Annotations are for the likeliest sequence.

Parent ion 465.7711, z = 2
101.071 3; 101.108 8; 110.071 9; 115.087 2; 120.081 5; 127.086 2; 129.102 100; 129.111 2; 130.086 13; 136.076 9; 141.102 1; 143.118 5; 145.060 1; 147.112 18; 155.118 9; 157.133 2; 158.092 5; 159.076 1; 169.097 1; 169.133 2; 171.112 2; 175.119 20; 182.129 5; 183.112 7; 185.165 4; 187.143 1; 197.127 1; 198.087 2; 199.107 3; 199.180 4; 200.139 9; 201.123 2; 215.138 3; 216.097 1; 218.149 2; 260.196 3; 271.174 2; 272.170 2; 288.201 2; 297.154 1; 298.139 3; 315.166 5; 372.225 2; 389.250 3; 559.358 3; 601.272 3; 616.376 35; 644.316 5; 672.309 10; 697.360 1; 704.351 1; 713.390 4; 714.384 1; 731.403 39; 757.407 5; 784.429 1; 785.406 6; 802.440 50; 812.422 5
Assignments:
175.119	y1 +R
288.201	y2 +L
389.250	y3 +T
559.358	y5 +GL
616.376	y6 +G
731.403	y7 +D
802.440	y8 +A
200.139	b2 +KA
315.166	b3 +D
158.092	y1-NH3
271.174	y2-NH3
372.225	y3-NH3
713.390	y7-H2O
784.429	y8-H2O
785.406	y8-NH3
182.129	b2-H2O
183.112	b2-NH3
297.154	b3-H2O
298.139	b3-NH3
101.108	a1
143.118	internal GL-CO
171.112	internal GL
187.143	internal LT-CO
197.127	internal LT-H2O
215.138	internal LT
Peptide: KADGGLTLR, 0.99
Modifications: none; Backbone bonds with an ion: 7 of 8; Protein match: UTP--glucose-1-phosphate uridylyltransferase (PCOR1329_LOCUS24162, A0ABN9RVS9); Location: 258-266; Stretches of unproven order: G5-L6

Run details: The sample under study is from Prorocentrum donghaiense. The enzyme used for digestion was trypsin. MS instrument: Q Exactive HF | fragmentation: HCD.